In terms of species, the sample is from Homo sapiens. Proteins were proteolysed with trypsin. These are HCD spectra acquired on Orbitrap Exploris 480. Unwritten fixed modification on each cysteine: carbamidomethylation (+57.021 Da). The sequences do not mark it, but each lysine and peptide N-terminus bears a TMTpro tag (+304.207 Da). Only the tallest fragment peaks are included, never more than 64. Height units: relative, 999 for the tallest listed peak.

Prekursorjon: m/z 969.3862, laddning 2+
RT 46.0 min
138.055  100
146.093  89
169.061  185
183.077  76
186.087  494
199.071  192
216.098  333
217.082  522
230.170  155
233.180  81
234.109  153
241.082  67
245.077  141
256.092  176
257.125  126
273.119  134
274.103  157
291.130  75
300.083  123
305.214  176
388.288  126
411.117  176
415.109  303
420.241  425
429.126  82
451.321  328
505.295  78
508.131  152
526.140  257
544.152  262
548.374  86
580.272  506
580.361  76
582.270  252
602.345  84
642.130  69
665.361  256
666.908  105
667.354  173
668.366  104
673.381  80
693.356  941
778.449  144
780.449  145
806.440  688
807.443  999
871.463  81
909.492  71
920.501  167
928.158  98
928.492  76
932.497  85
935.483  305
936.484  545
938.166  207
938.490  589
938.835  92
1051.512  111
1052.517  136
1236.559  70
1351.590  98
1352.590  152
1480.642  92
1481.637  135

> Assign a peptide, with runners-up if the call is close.
DCLIEDS(ph)DDEAGQS (confident, 99%)

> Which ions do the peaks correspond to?
ion	m/z
y2-H2O	216.098
y2-NH3	217.082
y2	234.109
AGQ internal	257.125
y3-H2O	273.119
y3-NH3	274.103
y3	291.130
tag ion	305.214
b1	420.241
b2	580.272
a3	665.361
b3	693.356
a4	778.449
b4	806.440
b5	935.483

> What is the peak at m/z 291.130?
The signal at m/z 291.130 is annotated y3: the last 3 residues (GQS), charge 1+.

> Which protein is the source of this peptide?
Cytoplasmic tRNA 2-thiolation protein 2 (CTU2, Q2VPK5), residues 502 to 515.

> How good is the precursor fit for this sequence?
m/z (calc) = 969.3858; error = +0.4 ppm.

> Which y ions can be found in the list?
y2 and y3.